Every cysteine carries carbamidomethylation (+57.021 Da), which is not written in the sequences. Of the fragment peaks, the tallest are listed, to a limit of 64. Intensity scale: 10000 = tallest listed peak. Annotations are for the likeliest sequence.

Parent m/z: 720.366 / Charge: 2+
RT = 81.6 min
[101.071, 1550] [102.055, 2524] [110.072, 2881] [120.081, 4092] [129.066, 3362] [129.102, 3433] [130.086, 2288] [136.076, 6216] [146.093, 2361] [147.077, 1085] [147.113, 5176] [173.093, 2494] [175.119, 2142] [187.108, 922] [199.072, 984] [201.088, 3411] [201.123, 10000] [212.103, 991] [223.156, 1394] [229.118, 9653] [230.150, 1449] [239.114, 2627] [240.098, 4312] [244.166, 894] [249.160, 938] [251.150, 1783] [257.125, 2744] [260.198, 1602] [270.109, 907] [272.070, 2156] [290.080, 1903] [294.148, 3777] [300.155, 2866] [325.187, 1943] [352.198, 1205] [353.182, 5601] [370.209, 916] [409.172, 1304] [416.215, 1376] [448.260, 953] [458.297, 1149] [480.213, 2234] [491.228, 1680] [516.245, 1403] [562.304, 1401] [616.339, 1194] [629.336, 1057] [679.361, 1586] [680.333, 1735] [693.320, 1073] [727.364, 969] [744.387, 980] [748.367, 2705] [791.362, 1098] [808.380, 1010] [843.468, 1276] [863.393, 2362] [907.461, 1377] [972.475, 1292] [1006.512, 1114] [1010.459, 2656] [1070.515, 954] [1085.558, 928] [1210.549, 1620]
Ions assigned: 147.11 (y1+); 294.15 (y2+); 409.17 (y3+); 480.21 (y4+); 680.33 (y6+); 808.38 (y7+); 907.46 (y8+); 1070.52 (y9+); 257.13 (b2+); 370.21 (b3+); 129.10 (y1-H2O+); 130.09 (y1-NH3+); 230.15 (y2-CH4SO+); 416.22 (y4-CH4SO+); 744.39 (y7-CH4SO+); 791.36 (y7-NH3+); 239.11 (b2-H2O+); 240.10 (b2-NH3+); 352.20 (b3-H2O+); 353.18 (b3-NH3+); 516.25 (b4-NH3+); 101.07 (a1+); 136.08 (imm. Y)
What it could be:
1) QQLYVQSIADM(+15.99)K	0.99
Modified residues: oxidation on M11
Chemical formula: C62H102N16O21S
Matched intensity: 38%
Source protein: Spectrin beta chain (unc-70, E0AHA7)
Protein positions: 1441-1452
Organism: Caenorhabditis elegans
Observed mass: 1438.717 Da
Looks chimeric with: VEAEFDGENGMIK, 2+, precursor 719.83. Ions: 229.12 (b2+); 260.20 (y2+); 300.16 (b3+); 448.26 (y4+); 562.30 (y5+); 748.37 (y7+); 863.39 (y8+); 1010.46 (y9+); 1210.55 (y11+)

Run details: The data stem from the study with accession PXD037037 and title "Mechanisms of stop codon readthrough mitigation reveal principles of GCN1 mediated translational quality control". Organisms in this study: Caenorhabditis elegans and Homo sapiens. The peptides result from digestion with trypsin. Measured on Q Exactive HF (HCD).